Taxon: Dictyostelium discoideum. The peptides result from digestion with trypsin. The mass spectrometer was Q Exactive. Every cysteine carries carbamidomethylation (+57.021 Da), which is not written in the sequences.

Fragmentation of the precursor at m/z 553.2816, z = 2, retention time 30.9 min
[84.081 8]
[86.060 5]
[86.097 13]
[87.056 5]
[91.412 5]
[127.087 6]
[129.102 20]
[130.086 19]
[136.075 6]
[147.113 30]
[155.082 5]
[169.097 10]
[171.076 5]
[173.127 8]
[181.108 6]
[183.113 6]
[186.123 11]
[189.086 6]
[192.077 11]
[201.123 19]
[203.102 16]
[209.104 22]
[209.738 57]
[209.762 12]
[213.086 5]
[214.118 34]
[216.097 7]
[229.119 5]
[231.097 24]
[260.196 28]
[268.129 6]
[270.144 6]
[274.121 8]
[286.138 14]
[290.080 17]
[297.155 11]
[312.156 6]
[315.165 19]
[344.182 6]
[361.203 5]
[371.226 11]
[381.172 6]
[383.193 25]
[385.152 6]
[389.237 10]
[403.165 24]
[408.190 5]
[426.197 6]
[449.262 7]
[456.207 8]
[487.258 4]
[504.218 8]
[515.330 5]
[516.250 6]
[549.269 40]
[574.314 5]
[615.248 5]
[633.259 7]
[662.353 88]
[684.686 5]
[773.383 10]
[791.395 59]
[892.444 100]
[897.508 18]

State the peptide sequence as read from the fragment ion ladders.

The precursor m/z of 553.2816 at charge 2+ translates to a neutral mass of 1104.549 Da.

For the y series, read from the C-terminus and start from water plus a proton (19.018):
y1 147.113: +128.095 = K
y2 260.196: +113.083 = L/I
y3 389.237: +129.041 = E
y4 549.269: +160.032 = C(+57.02)
y5 662.353: +113.084 = L/I
y6 791.395: +129.042 = E
y7 892.444: +101.049 = T
Remainder from the last y ion to MH+: 213.11 = a gap (could be G + R, or N + V, in either order)

b series read N-terminus first; origin at a proton (1.007):
b 214.118: +213.111 = a gap (could be G + R, or N + V, in either order)
b 315.165: +101.047 = T

Sequence with mass gaps: [213.111 Da]TELCELK. Each L may be isoleucine.

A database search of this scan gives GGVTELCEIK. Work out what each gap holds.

213.111: GGV, 213.111 by calculation
Total: 1104.549 Da calculated, 1104.549 Da from the precursor.

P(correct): 99%
Labelled peaks:
  892.44 y7
  662.35 y5
  791.40 y6
  549.27 y4
  214.12 b3
  147.11 y1
  260.20 y2
  231.10 int. TE
  403.17 int. ELC
  129.10 y1-H2O
  201.12 int. VT
  130.09 y1-NH3
  315.17 b4
  290.08 int. CE
  203.10 int. TE-CO
  86.10 imm L/I
  371.23 y3-H2O
  186.12 a3
  297.16 b4-H2O
  773.38 y6-H2O
  389.24 y3
  84.08 imm K-NH3
  274.12 int. LC
  173.13 int. VT-CO
  183.11 int. VT-H2O
  344.18 int. TEL
  385.15 int. ELC-H2O
  426.20 b5-H2O
  516.25 int. LCEI
  213.09 int. TE-H2O
  87.06 a2
  487.26 y8-H2O++